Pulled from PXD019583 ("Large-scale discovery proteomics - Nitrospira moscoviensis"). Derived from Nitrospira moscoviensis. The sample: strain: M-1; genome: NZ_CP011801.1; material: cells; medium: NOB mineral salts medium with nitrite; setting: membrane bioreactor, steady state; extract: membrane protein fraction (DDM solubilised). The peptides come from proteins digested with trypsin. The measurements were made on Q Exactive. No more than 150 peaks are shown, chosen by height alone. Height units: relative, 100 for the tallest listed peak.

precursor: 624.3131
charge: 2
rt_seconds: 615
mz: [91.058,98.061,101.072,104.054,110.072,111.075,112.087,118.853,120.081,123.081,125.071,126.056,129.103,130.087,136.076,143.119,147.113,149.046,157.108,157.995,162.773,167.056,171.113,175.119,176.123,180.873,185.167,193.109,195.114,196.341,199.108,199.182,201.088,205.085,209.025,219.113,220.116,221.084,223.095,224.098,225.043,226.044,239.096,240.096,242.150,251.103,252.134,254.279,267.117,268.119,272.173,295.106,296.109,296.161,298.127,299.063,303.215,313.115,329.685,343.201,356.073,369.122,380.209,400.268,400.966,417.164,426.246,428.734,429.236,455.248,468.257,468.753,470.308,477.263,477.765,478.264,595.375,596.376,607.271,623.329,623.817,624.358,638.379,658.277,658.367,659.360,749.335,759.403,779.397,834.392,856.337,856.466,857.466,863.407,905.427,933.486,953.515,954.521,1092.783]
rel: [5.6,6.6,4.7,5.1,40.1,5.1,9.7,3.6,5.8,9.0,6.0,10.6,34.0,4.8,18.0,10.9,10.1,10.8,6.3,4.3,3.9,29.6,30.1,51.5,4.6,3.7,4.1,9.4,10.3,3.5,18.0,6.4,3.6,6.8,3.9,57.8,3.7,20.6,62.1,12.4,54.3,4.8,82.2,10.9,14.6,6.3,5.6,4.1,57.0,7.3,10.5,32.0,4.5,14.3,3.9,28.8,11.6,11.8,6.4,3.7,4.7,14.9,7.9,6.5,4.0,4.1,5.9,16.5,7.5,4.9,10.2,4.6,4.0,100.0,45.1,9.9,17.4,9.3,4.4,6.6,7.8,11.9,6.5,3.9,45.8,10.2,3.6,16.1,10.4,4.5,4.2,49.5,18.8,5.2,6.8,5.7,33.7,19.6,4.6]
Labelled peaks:
175.119,y(1)+
303.215,y(2)+
658.367,y(6)+
329.685,y(6)++
759.403,y(7)+
380.209,y(7)++
856.466,y(8)+
428.734,y(8)++
953.515,y(9)+
477.263,y(9)++
295.106,b(2)+
157.108,y(1)-H2O+
468.257,y(9)-H2O++
468.753,y(9)-NH3++
267.117,a(2)+
296.161,int(PPT)
104.054,imm(M)
112.087,imm(R-NH3)
136.076,imm(Y)
176.123,y(1)+ isotope
268.119,a(2)+ isotope
296.109,b(2)+ isotope
429.236,y(8)++ isotope
477.765,y(9)++ isotope
478.264,y(9)++ 2nd isotope
857.466,y(8)+ isotope
954.521,y(9)+ isotope
Rank 1: YMPPTPNSGKR (high)
PTMs: none; Chemical formula: C54H86N16O16S; Theoretical neutral mass: 1246.6128 Da; Share of listed intensity explained: 41%; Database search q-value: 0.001; Protein match: Lipoprotein (NITMOv2_2289, A0A0K2GCM1); Observed mass: 1246.612 Da